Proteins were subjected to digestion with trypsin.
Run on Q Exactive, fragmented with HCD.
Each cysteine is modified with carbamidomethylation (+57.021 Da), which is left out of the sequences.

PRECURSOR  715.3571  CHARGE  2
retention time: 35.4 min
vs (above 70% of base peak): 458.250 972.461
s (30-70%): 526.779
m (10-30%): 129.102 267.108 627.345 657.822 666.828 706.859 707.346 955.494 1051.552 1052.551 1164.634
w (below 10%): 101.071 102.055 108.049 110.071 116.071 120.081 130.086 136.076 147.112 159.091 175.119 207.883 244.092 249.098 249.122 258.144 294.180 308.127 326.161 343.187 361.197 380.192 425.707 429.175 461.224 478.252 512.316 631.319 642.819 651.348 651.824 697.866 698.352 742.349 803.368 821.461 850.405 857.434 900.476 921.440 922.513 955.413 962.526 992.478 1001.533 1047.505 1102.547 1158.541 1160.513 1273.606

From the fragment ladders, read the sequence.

The neutral mass calculated from the precursor m/z 715.3571 and charge 2+ is 1428.700 Da.

y ladder, starting at 19.018 for water plus a proton, read from the C-terminus:
y1 116.071: +97.053 = P
y3 458.250: +342.179 = maybe R + W; order not shown
y ion 803.368: +345.118 = an unassigned stretch
y ion 1160.513: +357.145 = an unassigned stretch
y ion 1273.606: +113.093 = L/I
Last y ion to MH+: 156.10 = R

The b series goes from the N-terminus, and its starting value is a proton (1.007):
b ion 512.316: +511.309 = an unassigned stretch
b ion 627.345: +115.029 = D
b ion 857.434: +230.089 = maybe E + T, or M + V; order not shown
b ion 972.461: +115.027 = D
b ion 1158.541: +186.080 = W
Between the last b ion and the whole peptide (MH+ - H2O): 253.16 = maybe P + R; order not shown

Given the precursor mass, the b ion at 512.316 and the y ion at 1160.513 break bonds that are 242.11 apart: maybe E + L/I, or N + Q; order not shown
Given the precursor mass, the b ion at 1158.541 and the y ion at 116.071 break bonds that are 156.10 apart: R

From these steps alone: RL[242.11 Da]D[230.089 Da]DWRP. Leu and Ile weigh the same, so both are written L.

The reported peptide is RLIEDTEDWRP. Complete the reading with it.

242.11 = IE (calculated 242.127)
230.089 = TE (calculated 230.090)
Whole peptide: calculated 1428.700 Da, measured 1428.700.

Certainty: 99%
Peaks accounted for: {"116.071": "y1", "458.250": "y3", "803.368": "y6", "1160.513": "y9", "1273.606": "y10", "512.316": "b4", "627.345": "b5", "857.434": "b7", "972.461": "b8", "1158.541": "b9", "657.822": "b10 2+", "343.187": "int WR", "102.055": "Imm-E", "159.091": "Imm-W"}